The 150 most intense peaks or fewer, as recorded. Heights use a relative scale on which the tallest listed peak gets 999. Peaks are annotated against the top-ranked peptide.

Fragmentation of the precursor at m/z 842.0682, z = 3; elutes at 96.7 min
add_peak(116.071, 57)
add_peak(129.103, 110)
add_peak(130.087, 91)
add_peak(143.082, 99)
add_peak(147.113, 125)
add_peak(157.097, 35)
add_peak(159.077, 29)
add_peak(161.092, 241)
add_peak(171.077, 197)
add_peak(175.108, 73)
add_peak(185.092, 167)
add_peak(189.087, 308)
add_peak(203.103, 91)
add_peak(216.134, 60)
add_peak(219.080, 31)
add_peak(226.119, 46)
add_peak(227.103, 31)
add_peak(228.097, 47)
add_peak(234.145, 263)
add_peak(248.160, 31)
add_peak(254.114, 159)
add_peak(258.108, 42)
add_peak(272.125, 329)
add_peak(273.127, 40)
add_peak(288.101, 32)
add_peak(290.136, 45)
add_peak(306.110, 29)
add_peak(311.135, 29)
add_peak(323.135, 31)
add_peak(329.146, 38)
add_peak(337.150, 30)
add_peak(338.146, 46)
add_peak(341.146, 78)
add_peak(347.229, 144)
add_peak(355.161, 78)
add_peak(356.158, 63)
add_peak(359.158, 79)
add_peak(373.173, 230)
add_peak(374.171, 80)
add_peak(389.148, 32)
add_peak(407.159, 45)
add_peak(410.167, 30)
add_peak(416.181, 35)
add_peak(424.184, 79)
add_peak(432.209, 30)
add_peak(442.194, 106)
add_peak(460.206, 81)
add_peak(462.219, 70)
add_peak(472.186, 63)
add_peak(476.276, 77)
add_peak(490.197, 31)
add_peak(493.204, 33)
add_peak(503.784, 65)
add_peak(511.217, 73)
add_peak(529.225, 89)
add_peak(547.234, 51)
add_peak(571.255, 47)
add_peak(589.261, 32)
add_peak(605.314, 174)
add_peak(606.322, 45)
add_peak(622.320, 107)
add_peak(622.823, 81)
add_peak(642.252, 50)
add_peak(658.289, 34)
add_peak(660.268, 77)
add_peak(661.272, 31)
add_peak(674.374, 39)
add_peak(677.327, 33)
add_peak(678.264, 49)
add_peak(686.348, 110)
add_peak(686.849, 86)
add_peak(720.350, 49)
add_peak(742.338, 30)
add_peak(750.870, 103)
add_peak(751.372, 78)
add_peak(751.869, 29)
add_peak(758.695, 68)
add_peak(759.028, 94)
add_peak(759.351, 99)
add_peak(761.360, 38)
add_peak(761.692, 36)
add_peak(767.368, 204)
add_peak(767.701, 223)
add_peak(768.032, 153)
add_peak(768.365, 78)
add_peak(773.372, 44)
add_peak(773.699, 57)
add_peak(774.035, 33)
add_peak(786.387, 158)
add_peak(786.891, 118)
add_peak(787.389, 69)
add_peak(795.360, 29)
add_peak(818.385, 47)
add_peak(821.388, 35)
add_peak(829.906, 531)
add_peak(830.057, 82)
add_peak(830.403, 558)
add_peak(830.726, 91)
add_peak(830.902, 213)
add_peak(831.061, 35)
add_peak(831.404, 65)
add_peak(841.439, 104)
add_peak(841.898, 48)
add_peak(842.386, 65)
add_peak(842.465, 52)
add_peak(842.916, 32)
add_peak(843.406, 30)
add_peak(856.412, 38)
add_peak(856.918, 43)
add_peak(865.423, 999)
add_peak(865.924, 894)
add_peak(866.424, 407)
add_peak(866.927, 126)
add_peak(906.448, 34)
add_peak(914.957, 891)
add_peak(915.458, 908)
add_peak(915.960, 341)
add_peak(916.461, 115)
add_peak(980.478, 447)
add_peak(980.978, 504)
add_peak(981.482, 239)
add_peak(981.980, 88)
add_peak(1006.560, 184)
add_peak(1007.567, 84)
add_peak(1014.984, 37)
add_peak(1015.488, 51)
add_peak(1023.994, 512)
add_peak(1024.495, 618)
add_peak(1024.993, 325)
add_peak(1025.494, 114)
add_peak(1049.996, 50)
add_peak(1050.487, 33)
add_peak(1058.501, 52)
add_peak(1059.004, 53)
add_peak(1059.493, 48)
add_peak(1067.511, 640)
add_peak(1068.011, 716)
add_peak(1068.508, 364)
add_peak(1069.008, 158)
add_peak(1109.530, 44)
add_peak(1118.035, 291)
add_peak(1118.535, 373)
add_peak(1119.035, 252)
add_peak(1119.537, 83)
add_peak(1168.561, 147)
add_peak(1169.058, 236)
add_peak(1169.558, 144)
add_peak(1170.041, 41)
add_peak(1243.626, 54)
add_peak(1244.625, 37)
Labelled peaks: 147.11 y1 | 234.15 y2 | 347.23 y3 | 476.28 y4 | 605.31 y5 | 720.35 y6 | 1243.63 y11 | 622.32 y11(2+) | 686.35 y12(2+) | 750.87 y13(2+) | 786.39 y14(2+) | 829.91 y15(2+) | 865.42 y16(2+) | 914.96 y17(2+) | 980.48 y18(2+) | 1023.99 y19(2+) | 1067.51 y20(2+) | 1118.04 y21(2+) | 1168.56 y22(2+) | 189.09 b2 | 290.14 b3 | 795.36 b8 | 129.10 y1-H2O | 130.09 y1-NH3 | 216.13 y2-H2O | 821.39 y15-NH3(2+) | 856.41 y16-H2O(2+) | 906.45 y17-NH3(2+) | 1014.98 y19-H2O(2+) | 1015.49 y19-NH3(2+) | 1058.50 y20-H2O(2+) | 1109.53 y21-NH3(2+) | 171.08 b2-H2O | 272.13 b3-H2O | 373.17 b4-H2O | 460.21 b5-H2O | 547.23 b6-H2O | 759.35 b15-NH3(2+) | 161.09 a2 | 159.08 AS internal | 175.11 TT-CO internal | 185.09 TT-H2O internal | 203.10 TT internal | 219.08 SM internal | 226.12 QP internal | 258.11 EQ internal | 288.10 SSM-H2O internal | 306.11 SSM internal | 311.14 AEQ-H2O internal | 329.15 AEQ internal | 337.15 EQP-H2O internal | 355.16 EQP internal | 359.16 ASAE internal | 407.16 TSSM internal | 416.18 SAEQ internal | 273.13 b3-H2O iso1 | 606.32 y5 iso1 | 622.82 y11(2+) iso1 | 686.85 y12(2+) iso1 | 751.37 y13(2+) iso1 | 751.87 y13(2+) iso2 | 786.89 y14(2+) iso1 | 787.39 y14(2+) iso2 | 830.40 y15(2+) iso1 | 830.90 y15(2+) iso2 | 831.40 y15(2+) iso3 | 856.92 y16-H2O(2+) iso1 | 865.92 y16(2+) iso1 | 866.42 y16(2+) iso2 | 866.93 y16(2+) iso3 | 915.46 y17(2+) iso1 | 915.96 y17(2+) iso2 | 916.46 y17(2+) iso3 | 980.98 y18(2+) iso1 | 981.48 y18(2+) iso2 | 981.98 y18(2+) iso3 | 1024.50 y19(2+) iso1 | 1024.99 y19(2+) iso2 | 1025.49 y19(2+) iso3 | 1059.00 y20-H2O(2+) iso1 | 1068.01 y20(2+) iso1 | 1068.51 y20(2+) iso2 | 1069.01 y20(2+) iso3 | 1118.54 y21(2+) iso1 | 1119.04 y21(2+) iso2 | 1119.54 y21(2+) iso3 | 1169.06 y22(2+) iso1 | 1169.56 y22(2+) iso2 | 1244.63 y11 iso1
Best candidate: TSTTSSMVASAEQPRGNVDEELSK
ID confidence: 99%
Formula: C101H170N30O43S
Theoretical neutral mass: 2523.1759 Da
Mass error: +2.7 ppm
Intensity explained: 82%
Protein: Protein phosphatase inhibitor 2 (PPP1R2, P41236)
Organism: Homo sapiens
Observed mass: 2523.183 Da
Residues whose order the peaks leave open: T1-S2, P14-V18

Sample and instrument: Sample: Homo sapiens. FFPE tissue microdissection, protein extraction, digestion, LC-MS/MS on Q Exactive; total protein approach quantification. Proteins were proteolysed with trypsin. Precursors were fragmented using HCD.